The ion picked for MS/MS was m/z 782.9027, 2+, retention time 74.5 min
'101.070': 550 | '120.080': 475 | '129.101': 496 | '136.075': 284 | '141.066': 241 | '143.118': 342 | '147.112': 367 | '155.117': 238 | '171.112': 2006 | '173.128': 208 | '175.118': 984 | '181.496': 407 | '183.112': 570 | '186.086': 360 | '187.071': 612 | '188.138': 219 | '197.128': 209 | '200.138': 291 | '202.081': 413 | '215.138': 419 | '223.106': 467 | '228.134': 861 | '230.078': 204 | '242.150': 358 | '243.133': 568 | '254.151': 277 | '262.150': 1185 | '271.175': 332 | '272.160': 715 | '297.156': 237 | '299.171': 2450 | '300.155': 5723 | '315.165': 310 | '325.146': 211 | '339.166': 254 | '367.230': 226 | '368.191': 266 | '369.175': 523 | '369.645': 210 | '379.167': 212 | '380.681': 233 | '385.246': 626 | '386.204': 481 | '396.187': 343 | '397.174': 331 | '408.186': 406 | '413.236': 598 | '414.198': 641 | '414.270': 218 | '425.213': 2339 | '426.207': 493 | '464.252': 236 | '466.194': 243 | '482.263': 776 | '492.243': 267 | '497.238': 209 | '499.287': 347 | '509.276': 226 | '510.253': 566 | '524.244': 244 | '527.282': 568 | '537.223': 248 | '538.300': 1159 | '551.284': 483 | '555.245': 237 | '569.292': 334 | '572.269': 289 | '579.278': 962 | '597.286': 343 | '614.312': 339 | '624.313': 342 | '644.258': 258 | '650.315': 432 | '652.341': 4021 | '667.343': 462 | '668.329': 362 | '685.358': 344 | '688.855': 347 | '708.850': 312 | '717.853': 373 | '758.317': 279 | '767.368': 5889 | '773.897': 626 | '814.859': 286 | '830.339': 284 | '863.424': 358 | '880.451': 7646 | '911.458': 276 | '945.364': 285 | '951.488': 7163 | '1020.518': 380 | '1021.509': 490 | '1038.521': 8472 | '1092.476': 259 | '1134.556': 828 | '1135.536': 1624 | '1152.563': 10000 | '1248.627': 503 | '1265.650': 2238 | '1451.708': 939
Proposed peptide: IGQ(+0.98)LNSAIDNIYSR
How sure: 0.99
Modified residues: deamidation on Q3; Formula: C67H109N19O24; Calculated monoisotopic mass: 1563.7893 Da; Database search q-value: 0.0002; Source protein: Uncharacterized protein (KIW84_024496, A0A9D5B7S8); Protein positions: 138-151; Precursor neutral mass: 1563.791 Da; Stretches of unproven order: none
Identified fragments: 1152.563 (y10); 1038.521 (y9); 880.451 (y7); 951.488 (y8); 767.368 (y6); 300.155 (b3); 652.341 (y5); 425.213 (y3); 1265.650 (y11); 171.112 (b2); 1135.536 (y10-NH3); 262.150 (y2); 538.300 (y4); 175.118 (y1); 1451.708 (y13); 228.134 (internal LN); 1134.556 (y10-H2O); 272.160 (a3); 414.198 (internal GQ(+0.98)LN); 773.897 (p-H2O++); 385.246 (a4); 187.071 (internal GQ(+0.98)); 413.236 (b4); 243.133 (internal Q(+0.98)L); 527.282 (b5); 510.253 (b5-NH3); 1248.627 (y11-NH3); 386.204 (internal LNSA); 667.343 (b7-H2O); 215.138 (internal Q(+0.98)L-CO); 202.081 (internal NS); 408.186 (y3-NH3); 1020.518 (y9-H2O); 717.853 (y13-NH3++); 668.329 (b7-NH3); 863.424 (y7-NH3); 499.287 (a5); 685.358 (b7); 597.286 (b6-NH3); 143.118 (a2); 614.312 (b6); 315.165 (internal LNS); 200.138 (internal LN-CO); 136.075 (immonium Y); 297.156 (internal LNS-H2O); 509.276 (b5-H2O); 230.078 (internal DN)

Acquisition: Biological source: Lathyrus oleraceus. The sample: material: chloroplast membrane fraction; extract: sucrose gradient membrane fraction, in-gel tryptic digest. Protease used: trypsin. These spectra were measured on Orbitrap Eclipse.